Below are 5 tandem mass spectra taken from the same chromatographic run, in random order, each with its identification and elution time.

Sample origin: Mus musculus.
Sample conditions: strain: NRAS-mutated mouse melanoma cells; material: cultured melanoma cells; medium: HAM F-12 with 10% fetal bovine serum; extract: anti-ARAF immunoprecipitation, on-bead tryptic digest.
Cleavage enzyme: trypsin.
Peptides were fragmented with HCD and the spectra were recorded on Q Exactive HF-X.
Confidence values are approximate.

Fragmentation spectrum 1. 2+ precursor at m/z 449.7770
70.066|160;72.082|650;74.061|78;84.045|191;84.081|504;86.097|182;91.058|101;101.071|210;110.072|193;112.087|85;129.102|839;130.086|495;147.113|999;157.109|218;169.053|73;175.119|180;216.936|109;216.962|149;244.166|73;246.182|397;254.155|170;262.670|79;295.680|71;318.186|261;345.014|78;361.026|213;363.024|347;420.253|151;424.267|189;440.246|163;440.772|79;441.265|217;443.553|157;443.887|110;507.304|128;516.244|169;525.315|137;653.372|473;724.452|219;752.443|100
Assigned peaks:
ion	m/z
y1	147.113
y1-H2O	129.102
imm(V)	72.082
imm(K-NH3)	84.081
y1-NH3	130.086
b6	653.372
y2	246.182
b6-H2O++	318.186
a7	724.452
parent-NH3++	441.265
imm(Q)	101.071
imm(Q-NH3)	84.045
b4	424.267
b5-H2O++	254.155
imm(P)	70.066
b5	525.315
b5-H2O	507.304
b7	752.443
imm(R-NH3)	112.087
parent-H2O++	440.772
imm(T)	74.061
Matches:
#1 RPVATQVK	98%
Elution time: 17.6 minutes

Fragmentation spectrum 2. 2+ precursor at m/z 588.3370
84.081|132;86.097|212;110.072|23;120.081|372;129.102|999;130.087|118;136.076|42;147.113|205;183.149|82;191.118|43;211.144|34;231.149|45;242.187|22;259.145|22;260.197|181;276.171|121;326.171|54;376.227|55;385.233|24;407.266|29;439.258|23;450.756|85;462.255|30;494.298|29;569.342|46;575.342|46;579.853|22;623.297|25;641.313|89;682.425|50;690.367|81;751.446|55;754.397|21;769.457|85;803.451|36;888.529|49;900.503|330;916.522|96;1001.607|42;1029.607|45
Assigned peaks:
ion	m/z
y1-H2O	129.102
imm(F)	120.081
y8	900.503
imm(L/I)	86.097
y1	147.113
y2	260.197
imm(K-NH3)	84.081
b2	276.171
y1-NH3	130.087
int PIDLSD	641.313
y8++	450.756
int PI-CO	183.149
y6	690.367
int PID	326.171
y5	575.342
y7	803.451
int PI	211.144
y4	462.255
int PIDL	439.258
y2-H2O	242.187
b2-NH3	259.145
Matches:
#1 FKPIDLSDLK	99%
Elution time: 60.4 minutes

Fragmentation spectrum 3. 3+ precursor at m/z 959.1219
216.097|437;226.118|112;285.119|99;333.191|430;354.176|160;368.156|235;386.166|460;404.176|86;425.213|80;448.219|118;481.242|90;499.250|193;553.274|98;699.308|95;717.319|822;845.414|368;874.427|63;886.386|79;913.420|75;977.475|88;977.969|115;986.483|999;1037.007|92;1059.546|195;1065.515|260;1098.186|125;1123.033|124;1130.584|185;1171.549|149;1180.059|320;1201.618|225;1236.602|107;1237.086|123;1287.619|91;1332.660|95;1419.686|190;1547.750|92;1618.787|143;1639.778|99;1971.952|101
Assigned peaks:
ion	m/z
y18++	986.483
y6	717.319
b4-H2O	386.166
b2	216.097
y2	333.191
y7	845.414
y22++	1180.059
y20++	1065.515
y11	1201.618
y9	1059.546
b5-H2O	499.250
y13	1419.686
y10	1130.584
int PQQ	354.176
y15	1618.787
y21++	1123.033
y3	448.219
y18-NH3++	977.969
int PQ	226.118
y23++	1236.602
y18	1971.952
b3-H2O	285.119
int PQQAQ	553.274
y12	1332.660
y6-H2O	699.308
y19++	1037.007
y14	1547.750
y18-H2O++	977.475
b4	404.176
int PQQA	425.213
b9-H2O	886.386
Matches:
#1 NTSTINN(+0.98)GTPQQAQSMAATIKPGDDWK	98%
Elution time: 58.0 minutes

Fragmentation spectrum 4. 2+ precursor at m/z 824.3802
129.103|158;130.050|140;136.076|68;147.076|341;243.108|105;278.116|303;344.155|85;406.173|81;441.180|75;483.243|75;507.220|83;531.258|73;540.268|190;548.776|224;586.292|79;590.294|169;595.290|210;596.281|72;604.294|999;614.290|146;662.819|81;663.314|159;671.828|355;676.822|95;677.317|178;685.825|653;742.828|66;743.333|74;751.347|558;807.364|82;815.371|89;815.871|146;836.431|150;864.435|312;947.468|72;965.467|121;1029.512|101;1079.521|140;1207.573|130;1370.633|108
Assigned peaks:
ion	m/z
b10++	604.294
b11++	685.825
b6	751.347
y1	147.076
b7	864.435
y2	278.116
b10-H2O++	595.290
b9++	540.268
b11-NH3++	677.317
a7	836.431
parent-NH3++	815.871
b5	614.290
y1-NH3	130.050
b9	1079.521
b10	1207.573
b8	965.467
b11	1370.633
int NQ	243.108
b11-H2O++	676.822
parent-H2O++	815.371
int TNQ	344.155
int TNQY	507.220
int NQY	406.173
a5	586.292
b8++	483.243
y3	441.180
b12-NH3++ isotope	743.333
b9-H2O++	531.258
b5-H2O	596.281
b8-H2O	947.468
imm(Y)	136.076
b12-NH3++	742.828
Matches:
#1 EERQAHLTNQYMQ	99%
Elution time: 31.3 minutes

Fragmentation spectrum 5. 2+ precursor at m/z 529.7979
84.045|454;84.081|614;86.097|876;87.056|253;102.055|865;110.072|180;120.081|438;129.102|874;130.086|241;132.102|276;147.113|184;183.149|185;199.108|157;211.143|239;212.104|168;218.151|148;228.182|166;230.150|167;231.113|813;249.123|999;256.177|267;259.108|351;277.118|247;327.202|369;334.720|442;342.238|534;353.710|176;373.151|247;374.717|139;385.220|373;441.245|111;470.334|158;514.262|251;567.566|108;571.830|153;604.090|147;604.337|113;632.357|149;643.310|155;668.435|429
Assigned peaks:
ion	m/z
a2	249.123
imm(L/I)	86.097
a1	102.055
imm(K-NH3)	84.081
y3	342.238
imm(E-H2O)	84.045
y6++	334.720
imm(F)	120.081
y6	668.435
int PTK	327.202
b2-H2O	259.108
y1	132.102
imm(N)	87.056
b3-H2O	373.151
b2	277.118
int PL	211.143
int PL-CO	183.149
int NP	212.104
int TK	230.150
y4	470.334
int PT	199.108
int NPTK	441.245
Matches:
#1 EFNPTKPLL	99%
Elution time: 62.1 minutes